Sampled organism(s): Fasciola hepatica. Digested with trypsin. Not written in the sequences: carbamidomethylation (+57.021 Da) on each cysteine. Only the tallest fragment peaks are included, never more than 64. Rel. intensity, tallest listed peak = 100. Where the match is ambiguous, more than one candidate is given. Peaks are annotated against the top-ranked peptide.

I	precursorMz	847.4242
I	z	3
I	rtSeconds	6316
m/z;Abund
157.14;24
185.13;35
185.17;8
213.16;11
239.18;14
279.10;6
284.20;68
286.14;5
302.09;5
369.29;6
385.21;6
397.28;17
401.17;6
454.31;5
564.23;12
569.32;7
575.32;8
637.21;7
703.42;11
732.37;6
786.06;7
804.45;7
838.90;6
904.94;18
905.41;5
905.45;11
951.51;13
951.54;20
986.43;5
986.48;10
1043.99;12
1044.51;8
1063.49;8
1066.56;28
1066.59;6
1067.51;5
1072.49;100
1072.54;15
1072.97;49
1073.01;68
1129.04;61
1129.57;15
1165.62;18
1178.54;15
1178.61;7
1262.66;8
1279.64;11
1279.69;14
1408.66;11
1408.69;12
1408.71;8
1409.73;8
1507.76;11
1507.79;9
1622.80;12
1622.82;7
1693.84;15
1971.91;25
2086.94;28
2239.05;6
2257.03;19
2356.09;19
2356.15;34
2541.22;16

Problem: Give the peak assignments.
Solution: 157.14 (a2), 185.13 (b2), 185.17 (int. IV-CO), 213.16 (int. IV), 284.20 (b3), 286.14 (int. LGD), 369.29 (a4), 385.21 (int. VLGD), 397.28 (b4), 401.17 (int. DADV), 569.32 (b6), 575.32 (y5), 703.42 (y6), 804.45 (y7), 838.90 (y15-NH3^2), 904.94 (y16^2), 951.54 (y8), 986.48 (y17^2), 1043.99 (y18^2), 1063.49 (y19-H2O^2), 1066.56 (y9), 1072.49 (y19^2), 1129.04 (y20^2), 1165.62 (y10), 1262.66 (y11-NH3), 1279.64 (y11), 1408.71 (y12), 1507.79 (y13), 1622.80 (y14), 1693.84 (y15), 1971.91 (y17), 2086.94 (y18), 2239.05 (y20-H2O), 2257.03 (y20), 2356.15 (y21)

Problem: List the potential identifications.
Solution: AIVLGDYDADVENVDFTKTEVAR 99%

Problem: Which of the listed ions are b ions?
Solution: b2, b3, b4 and b6.